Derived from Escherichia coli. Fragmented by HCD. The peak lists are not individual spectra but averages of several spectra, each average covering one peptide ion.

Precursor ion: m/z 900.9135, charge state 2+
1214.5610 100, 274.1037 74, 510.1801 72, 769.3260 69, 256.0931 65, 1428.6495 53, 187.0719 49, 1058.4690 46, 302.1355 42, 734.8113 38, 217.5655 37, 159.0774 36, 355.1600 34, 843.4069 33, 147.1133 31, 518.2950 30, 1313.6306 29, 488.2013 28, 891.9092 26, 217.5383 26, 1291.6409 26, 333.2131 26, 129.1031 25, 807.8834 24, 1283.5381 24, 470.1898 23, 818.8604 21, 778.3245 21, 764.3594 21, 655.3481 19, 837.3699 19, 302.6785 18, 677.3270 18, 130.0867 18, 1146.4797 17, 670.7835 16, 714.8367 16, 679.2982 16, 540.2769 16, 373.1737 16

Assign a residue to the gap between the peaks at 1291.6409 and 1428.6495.
gap=137.0086; residue=aspartate (D) with a sodium ion in place of a proton; residue mass=137.0089

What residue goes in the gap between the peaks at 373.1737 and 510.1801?
A difference of 137.0064 is observed; it matches aspartate (D) with a sodium ion in place of a proton, residue mass 137.0089.

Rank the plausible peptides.
DASVDVGVSYMHGQSVK + a sodium ion in place of a proton (+21.982 Da) (site open)
Estimated probability: 0.99

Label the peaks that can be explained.
129.1031 [y1-H2O] | 130.0867 [y1-NH3] | 147.1133 [y1] | 159.0774 [a2] | 187.0719 [b2] | 256.0931 [b3-H2O] | 274.1037 [b3] | 333.2131 [y3] | 355.1600 [b4-H2O] | 373.1737 [b4] | 510.1801 [b5] | 518.2950 [y5] | 655.3481 [y6] | 670.7835 [b13²⁺] | 714.8367 [y13²⁺] | 734.8113 [b14²⁺] | 764.3594 [y14²⁺] | 769.3260 [b15-H2O²⁺] | 778.3245 [b15²⁺] | 807.8834 [y15²⁺] | 818.8604 [b16-H2O²⁺] | 843.4069 [y16²⁺] | 891.9092 [prec-H2O²⁺] | 1146.4797 [b11] | 1283.5381 [b12] | 1291.6409 [y12] | 1428.6495 [y13]

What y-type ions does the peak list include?
y1, y3, y5, y6, y12, y13, y14, y15 and y16.

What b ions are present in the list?
b2, b3, b4, b5, b11, b12, b13, b14 and b15.

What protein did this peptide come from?
Long-chain fatty acid transport protein (fadL, P10384), residues 405 to 421.

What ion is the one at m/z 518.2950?
m/z 518.2950: y5, the last 5 residues (GQSVK), charge 1+.